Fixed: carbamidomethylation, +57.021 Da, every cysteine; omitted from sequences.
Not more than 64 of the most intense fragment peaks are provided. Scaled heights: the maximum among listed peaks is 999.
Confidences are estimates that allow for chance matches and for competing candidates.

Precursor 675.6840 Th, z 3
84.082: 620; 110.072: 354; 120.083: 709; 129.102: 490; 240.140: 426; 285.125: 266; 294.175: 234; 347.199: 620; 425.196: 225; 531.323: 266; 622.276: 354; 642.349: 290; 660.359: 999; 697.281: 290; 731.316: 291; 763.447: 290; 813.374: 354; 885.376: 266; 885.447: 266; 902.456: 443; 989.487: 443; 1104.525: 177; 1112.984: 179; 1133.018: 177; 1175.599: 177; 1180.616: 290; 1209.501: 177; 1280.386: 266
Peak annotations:
y3 +AEK 347.20
y5 +AI 531.32
y6 +E 660.36
y9 +GNA 902.46
y10 +S 989.49
y11 +D 1104.53
b7 763.45
b12 1180.62
y1-H2O 129.10
y6-H2O 642.35
y9-NH3 885.45
imm(K-NH3) 84.08
imm(F) 120.08
Top candidate: GKIGIFFGTDSGNAEAIAEK (prob. 0.90)
Modified residues: none | Elemental formula: C90H141N23O30 | Intensity explained: 59% | Bonds covered: 8 of 19 | Source protein: Flavodoxin (fldA, O25776) | Protein positions: 2-21 | Protein's organism: Helicobacter pylori | Measured neutral mass: 2024.030 Da | Residues whose order the peaks leave open: G1-F7, G8-T9, N13-A14, A16-I17, A18-K20

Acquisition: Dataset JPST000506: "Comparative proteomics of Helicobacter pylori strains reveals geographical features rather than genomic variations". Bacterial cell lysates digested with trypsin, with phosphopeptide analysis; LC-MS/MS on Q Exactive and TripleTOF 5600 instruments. Recorded for this sample: organism: Helicobacter pylori. enzyme=trypsin.